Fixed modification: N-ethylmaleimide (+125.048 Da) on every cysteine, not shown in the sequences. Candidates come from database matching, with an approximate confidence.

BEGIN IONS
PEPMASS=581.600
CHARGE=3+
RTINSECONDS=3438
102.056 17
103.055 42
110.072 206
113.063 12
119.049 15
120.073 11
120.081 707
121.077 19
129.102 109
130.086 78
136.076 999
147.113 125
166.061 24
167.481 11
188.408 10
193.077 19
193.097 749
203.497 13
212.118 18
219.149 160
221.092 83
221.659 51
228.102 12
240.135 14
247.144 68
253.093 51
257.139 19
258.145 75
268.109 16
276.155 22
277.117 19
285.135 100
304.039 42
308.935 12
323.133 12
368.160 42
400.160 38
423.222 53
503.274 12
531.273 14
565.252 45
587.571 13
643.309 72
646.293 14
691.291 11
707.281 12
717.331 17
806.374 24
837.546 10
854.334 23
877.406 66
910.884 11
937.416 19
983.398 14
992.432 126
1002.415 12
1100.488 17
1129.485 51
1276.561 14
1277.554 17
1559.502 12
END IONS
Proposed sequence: GYFVFHDAYGYFEK, probability 99%
Calculated monoisotopic mass: 1741.7777 Da
Bonds covered: 11 of 13
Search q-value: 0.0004
From protein: High-affinity zinc uptake system protein ZnuA (znuA, P39172)
Observed mass: 1741.778 Da
Identified fragments: 102.056 = imm. E; 110.072 = imm. H; 120.081 = imm. F; 129.102 = y1-H2O; 130.086 = y1-NH3; 136.076 = imm. Y; 147.113 = y1; 193.097 = a2; 212.118 = y3++; 219.149 = internal FV-CO; 221.092 = b2; 247.144 = internal FV; 253.093 = internal HD; 258.145 = y2-H2O; 276.155 = y2; 277.117 = internal FE; 285.135 = y4-NH3++; 368.160 = b3; 400.160 = internal FHD; 423.222 = y3; 531.273 = internal FVFH; 565.252 = y9++; 643.309 = y5; 806.374 = y6; 877.406 = y7; 937.416 = b8; 992.432 = y8; 1100.488 = b9; 1129.485 = y9; 1276.561 = y10; 1277.554 = y10 M+1

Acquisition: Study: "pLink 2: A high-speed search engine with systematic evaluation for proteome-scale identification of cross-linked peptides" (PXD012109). The sample was prepared from Escherichia coli. Conditions of this sample: material: periplasmic proteins; medium: M9 medium; mixed: unlabeled and 15N-labeled cells; fraction: 7. Protease: trypsin. Instrument and fragmentation method: Q Exactive, HCD.